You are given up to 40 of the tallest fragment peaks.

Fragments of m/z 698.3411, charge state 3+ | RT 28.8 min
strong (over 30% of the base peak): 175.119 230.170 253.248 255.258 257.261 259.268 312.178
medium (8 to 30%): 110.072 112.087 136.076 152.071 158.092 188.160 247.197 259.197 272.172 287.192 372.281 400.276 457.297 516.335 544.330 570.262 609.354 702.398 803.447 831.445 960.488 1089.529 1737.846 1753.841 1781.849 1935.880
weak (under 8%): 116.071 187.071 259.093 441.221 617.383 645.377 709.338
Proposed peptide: unidentified
Measured neutral mass: 2092.001 Da

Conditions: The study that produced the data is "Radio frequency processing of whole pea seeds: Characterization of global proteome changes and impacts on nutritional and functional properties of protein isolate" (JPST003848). The sample was obtained from Lathyrus oleraceus subsp. oleraceus. Recorded for this sample: material: seed protein isolate. The digestion used trypsin. Instrument used: Q Exactive.